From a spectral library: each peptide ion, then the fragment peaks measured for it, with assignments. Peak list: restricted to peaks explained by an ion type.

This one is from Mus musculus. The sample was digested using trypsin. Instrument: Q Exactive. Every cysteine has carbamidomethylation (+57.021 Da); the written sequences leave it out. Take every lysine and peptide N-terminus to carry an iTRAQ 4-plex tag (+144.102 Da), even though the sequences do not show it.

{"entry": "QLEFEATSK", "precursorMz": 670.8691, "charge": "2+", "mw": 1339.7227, "ms2": [[145.109, 0.855, "tag ion"], [245.173, 0.217, "a1"], [273.168, 0.641, "b1"], [291.215, 1.000, "y1"], [378.247, 0.649, "y2"], [386.251, 0.174, "b2"], [479.296, 0.374, "y3"], [515.294, 0.469, "b3"], [550.331, 0.480, "y4"], [662.361, 0.376, "b4"], [679.375, 0.282, "y5"], [791.408, 0.194, "b5"], [826.443, 0.519, "y6"], [862.443, 0.110, "b6"], [937.476, 0.122, "y7-18"], [955.490, 0.249, "y7"], [1068.570, 0.367, "y8"]]}
Match confidence: high

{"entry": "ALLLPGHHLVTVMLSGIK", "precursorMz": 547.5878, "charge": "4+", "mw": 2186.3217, "ms2": [[104.053, 0.133, "M immonium"], [110.071, 0.235, "H immonium"], [145.060, 0.047, "int SG"], [145.108, 0.105, "tag ion"], [155.082, 0.047, "int PG"], [173.128, 0.063, "int VT-28"], [201.123, 0.075, "int VT"], [291.215, 0.850, "y1"], [329.231, 0.098, "b2"], [404.299, 0.201, "y2"], [414.319, 0.049, "a3"], [423.769, 0.051, "b7^2"], [442.315, 0.351, "b3"], [461.321, 0.447, "y3"], [492.299, 0.599, "b8^2"], [555.399, 0.333, "b4"], [598.375, 0.289, "b10^2"], [639.894, 1.000, "b11-18^2"], [648.901, 0.128, "b11^2"], [661.438, 0.134, "y5"], [689.433, 0.217, "b12-18^2"], [698.434, 0.094, "b12^2"], [709.475, 0.070, "b6"], [846.531, 0.163, "b7"]]}
Match confidence: high

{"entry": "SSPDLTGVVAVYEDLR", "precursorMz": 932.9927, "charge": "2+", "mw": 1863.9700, "ms2": [[136.075, 0.139, "Y immonium"], [145.109, 0.091, "tag ion"], [158.092, 0.125, "y1-17"], [175.119, 0.269, "y1"], [213.086, 0.076, "int PD"], [232.141, 0.237, "b1"], [263.138, 0.136, "int VY"], [288.203, 1.000, "y2"], [300.119, 0.077, "int SPD"], [319.174, 0.165, "b2"], [327.202, 0.074, "int GVVA"], [386.202, 0.071, "y3-17"], [388.231, 0.069, "a3"], [403.231, 0.080, "y3"], [531.252, 0.492, "b4"], [802.408, 0.195, "b7"], [901.467, 0.124, "b8"], [964.513, 0.091, "y8"], [1120.595, 0.238, "y10"], [1221.648, 0.186, "y11"], [1334.726, 0.184, "y12"], [1546.800, 0.133, "y14"]]}
Match confidence: high

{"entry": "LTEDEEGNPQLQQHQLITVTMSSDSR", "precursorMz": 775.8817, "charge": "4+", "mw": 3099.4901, "ms2": [[102.055, 0.085, "E immonium"], [110.071, 0.197, "H immonium"], [145.109, 0.250, "tag ion"], [175.119, 0.252, "y1"], [226.119, 0.312, "int PQ"], [258.193, 0.159, "b1"], [262.151, 1.000, "y2"], [266.124, 0.158, "int QH"], [339.203, 0.081, "int PQL"], [464.209, 0.093, "y4"], [488.284, 0.239, "b3"], [551.242, 0.419, "y5"], [603.311, 0.684, "b4"], [682.283, 0.318, "y6"], [732.354, 0.434, "b5"], [783.330, 0.557, "y7"], [861.393, 0.228, "b6"], [882.403, 0.224, "y8"], [918.418, 0.267, "b7"], [946.448, 0.083, "b15^2"], [983.447, 0.405, "y9"], [1004.471, 0.097, "a8"], [1015.438, 0.096, "b8-17"], [1032.461, 0.369, "b8"], [1096.532, 0.142, "y10"], [1209.614, 0.118, "y11"]]}
Match confidence: high